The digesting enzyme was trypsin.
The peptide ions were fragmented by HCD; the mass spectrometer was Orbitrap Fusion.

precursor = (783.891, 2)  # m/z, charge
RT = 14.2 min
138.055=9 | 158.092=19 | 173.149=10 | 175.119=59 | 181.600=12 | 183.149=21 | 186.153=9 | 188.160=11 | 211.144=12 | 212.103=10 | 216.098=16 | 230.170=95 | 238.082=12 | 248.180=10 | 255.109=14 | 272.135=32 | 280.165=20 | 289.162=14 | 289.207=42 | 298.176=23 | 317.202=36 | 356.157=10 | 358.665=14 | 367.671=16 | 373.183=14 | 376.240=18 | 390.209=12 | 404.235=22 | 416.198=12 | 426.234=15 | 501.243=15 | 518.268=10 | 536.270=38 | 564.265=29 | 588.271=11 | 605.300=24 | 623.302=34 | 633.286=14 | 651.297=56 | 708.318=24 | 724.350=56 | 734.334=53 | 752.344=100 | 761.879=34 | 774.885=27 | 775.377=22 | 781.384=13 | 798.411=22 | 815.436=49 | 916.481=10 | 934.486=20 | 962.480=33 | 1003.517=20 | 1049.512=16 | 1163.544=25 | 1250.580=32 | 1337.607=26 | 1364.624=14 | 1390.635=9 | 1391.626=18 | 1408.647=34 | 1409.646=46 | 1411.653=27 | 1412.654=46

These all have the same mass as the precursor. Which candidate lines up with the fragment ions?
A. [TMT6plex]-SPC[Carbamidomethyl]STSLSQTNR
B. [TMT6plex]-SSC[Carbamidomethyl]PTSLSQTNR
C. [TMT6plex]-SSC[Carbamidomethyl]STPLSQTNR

It is C, [TMT6plex]-SSC[Carbamidomethyl]STPLSQTNR. The counts of b and y ions that match are 9 for A, 13 for B and 17 for C.

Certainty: 0.99
Assignments: 175.119 is y1 +R; 289.162 is y2 +N; 390.209 is y3 +T; 518.268 is y4 +Q; 605.300 is y5 +S; 815.436 is y7 +PL; 916.481 is y8 +T; 1003.517 is y9 +S; 1163.544 is y10 +C[Carbamidomethyl]; 1250.580 is y11 +S; 317.202 is b1 +[TMT6plex]-S; 404.235 is b2 +S; 564.265 is b3 +C[Carbamidomethyl]; 651.297 is b4 +S; 752.344 is b5 +T; 962.480 is b7 +PL; 1049.512 is b8 +S; 158.092 is y1-17; 272.135 is y2-17; 373.183 is y3-17; 501.243 is y4-17; 588.271 is y5-17; 798.411 is y7-17; 633.286 is b4-18; 734.334 is b5-18; 289.207 is a1; 376.240 is a2; 536.270 is a3; 623.302 is a4; 724.350 is a5; 934.486 is a7; 774.885 is precursor-18^2; 775.377 is precursor-17^2; 183.149 is int PL-28; 211.144 is int PL; 216.098 is int SQ; 280.165 is int PLS-18; 298.176 is int PLS; 426.234 is int PLSQ; 230.170 is cleaved tag